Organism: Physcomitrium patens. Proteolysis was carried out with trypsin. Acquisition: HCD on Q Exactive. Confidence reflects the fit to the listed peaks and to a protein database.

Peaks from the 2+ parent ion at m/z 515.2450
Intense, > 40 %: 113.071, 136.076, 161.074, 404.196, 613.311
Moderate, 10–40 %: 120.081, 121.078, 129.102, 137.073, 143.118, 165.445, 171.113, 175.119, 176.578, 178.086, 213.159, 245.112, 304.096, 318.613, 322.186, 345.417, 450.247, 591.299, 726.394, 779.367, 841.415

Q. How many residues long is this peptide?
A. 8 residues in total.

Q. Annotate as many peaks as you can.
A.
175.119 → y1+ +R
450.247 → y3+ +FQ
613.311 → y4+ +Y
726.394 → y5+ +L
841.415 → y6+ +D
304.096 → b3+ +GMD
161.074 → a2+
120.081 → F immonium
136.076 → Y immonium

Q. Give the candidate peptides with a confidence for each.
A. GMDLYFQR
Confidence in the match: secure, 99%
Other possibilities: -

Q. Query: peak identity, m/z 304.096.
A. m/z: 304.096 | Ion: b3+ | Description: the first 3 residues (GMD), charge 1+

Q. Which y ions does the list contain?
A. y1, y3, y4, y5 and y6.